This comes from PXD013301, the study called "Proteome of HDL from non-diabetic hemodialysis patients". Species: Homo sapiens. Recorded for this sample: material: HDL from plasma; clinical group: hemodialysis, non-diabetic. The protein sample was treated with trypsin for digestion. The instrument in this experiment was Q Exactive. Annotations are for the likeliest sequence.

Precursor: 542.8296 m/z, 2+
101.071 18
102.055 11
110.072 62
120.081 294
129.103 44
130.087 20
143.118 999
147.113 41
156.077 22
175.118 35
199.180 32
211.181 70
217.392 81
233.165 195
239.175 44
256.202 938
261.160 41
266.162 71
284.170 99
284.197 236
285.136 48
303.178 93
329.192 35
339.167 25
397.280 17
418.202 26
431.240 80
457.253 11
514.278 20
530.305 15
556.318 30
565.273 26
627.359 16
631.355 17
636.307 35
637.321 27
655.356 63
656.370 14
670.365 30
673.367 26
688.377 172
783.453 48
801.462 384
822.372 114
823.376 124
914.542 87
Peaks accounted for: 110.07 Imm-H; 120.08 Imm-F; 129.10 y1-H2O; 130.09 y1-NH3; 143.12 a1; 147.11 y1; 256.20 a2; 266.16 y2-H2O; 284.17 y2; 284.20 b2; 285.14 FH internal; 397.28 b3; 431.24 y3; 530.31 y4; 631.36 y5; 670.37 y6-H2O; 688.38 y6; 783.45 y7-H2O; 801.46 y7; 914.54 y8
Match: [+57.0215]-LLIGTVFHK (45%); or [+57.0215]-ILIGTVFHK (45%)
Precursor neutral mass: 1083.645 Da